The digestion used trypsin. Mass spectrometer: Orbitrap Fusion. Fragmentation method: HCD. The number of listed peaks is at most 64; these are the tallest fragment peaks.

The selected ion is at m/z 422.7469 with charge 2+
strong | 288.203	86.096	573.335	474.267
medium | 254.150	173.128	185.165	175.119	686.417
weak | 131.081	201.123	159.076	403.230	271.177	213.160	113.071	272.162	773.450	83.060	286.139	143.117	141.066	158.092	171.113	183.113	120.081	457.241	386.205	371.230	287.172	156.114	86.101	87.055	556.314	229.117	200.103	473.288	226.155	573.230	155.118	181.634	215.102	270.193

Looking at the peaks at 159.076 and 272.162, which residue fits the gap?
The observed gap, 113.086, agrees with the residue mass of leucine or isoleucine (L/I), 113.084.

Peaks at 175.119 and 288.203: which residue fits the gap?
The distance between the peaks is 113.084, which fits the residue mass of leucine or isoleucine (L/I), 113.084.

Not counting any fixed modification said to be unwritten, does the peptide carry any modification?
None.

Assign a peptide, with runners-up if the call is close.
1. ASLVADIR: firm

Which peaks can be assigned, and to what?
- 86.096: immonium L/I
- 131.081: a2
- 141.066: b2-H2O
- 143.117: int. VA-CO
- 158.092: y1-NH3
- 159.076: b2
- 171.113: int. VA
- 173.128: int. SL-CO
- 175.119: y1
- 183.113: int. SL-H2O
- 185.165: int. LV-CO
- 201.123: int. SL
- 213.160: int. LV
- 229.117: int. DI
- 254.150: b3-H2O
- 270.193: y2-H2O
- 271.177: y2-NH3
- 272.162: b3
- 286.139: int. VAD
- 287.172: y5^2
- 288.203: y2
- 371.230: b4
- 386.205: y3-NH3
- 403.230: y3
- 457.241: y4-NH3
- 474.267: y4
- 556.314: y5-NH3
- 573.335: y5
- 686.417: y6
- 773.450: y7

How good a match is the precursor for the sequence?
That is an error of -2.6 ppm, since the calculated m/z is 422.7480.